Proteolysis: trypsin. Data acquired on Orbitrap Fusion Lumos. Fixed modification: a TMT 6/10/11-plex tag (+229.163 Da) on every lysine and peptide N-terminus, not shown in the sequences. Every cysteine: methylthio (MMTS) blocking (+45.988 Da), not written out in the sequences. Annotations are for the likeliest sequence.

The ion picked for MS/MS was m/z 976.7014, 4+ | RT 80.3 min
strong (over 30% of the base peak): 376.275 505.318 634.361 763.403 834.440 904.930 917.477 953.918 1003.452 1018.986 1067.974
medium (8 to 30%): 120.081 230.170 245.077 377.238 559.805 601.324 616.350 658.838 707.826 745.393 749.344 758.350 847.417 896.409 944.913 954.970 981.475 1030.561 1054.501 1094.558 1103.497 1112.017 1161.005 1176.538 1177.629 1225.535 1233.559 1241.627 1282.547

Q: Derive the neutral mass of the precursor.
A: Computed: 3902.776 Da. Method: (m/z − 1.00728) × 4.

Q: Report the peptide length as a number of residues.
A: It contains 28 residues.

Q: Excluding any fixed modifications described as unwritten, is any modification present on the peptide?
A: Yes, it is modified: phosphorylation on T8 and oxidation on M23.

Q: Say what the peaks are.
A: 120.081 imm. F, 230.170 whole tag, 245.077 int. ED, 376.275 y1, 377.238 b1, 505.318 y2, 559.805 b7++, 601.324 b8-H3PO4++, 616.350 y3-H2O, 634.361 y3, 658.838 b9-H3PO4++, 707.826 b9++, 745.393 y4-H2O, 749.344 b10-H2O++, 758.350 b10++, 763.403 y4, 834.440 y5, 847.417 b12-H3PO4++, 896.409 b12++, 904.930 b13-H3PO4++, 917.477 y6-CH4SO, 944.913 b13-H2O++, 953.918 b13++, 981.475 y6, 1003.452 b14++, 1018.986 b15-H3PO4++, 1030.561 y7-CH4SO, 1054.501 b16-H3PO4++, 1067.974 b15++, 1094.558 y7, 1103.497 b16++, 1112.017 b17-H3PO4++, 1161.005 b17++, 1177.629 y8-CH4SO, 1225.535 b18++, 1233.559 b19-H3PO4++, 1241.627 y8, 1282.547 b19++

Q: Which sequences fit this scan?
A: FVLEREDT(ph)DTFEDVEADENVFLM(ox)AEEEK
Confidence: 99%

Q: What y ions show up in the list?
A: y1, y2, y3, y4, y5, y6, y7 and y8.

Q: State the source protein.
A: RIKEN cDNA 2310002L09 gene (2310002L09Rik, Q9D7L5), residues 115 to 142.

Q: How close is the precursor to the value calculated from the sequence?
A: Calculated m/z 976.7007 implies an error of +0.7 ppm.

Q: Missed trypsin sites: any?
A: Total missed: 1 (after R5).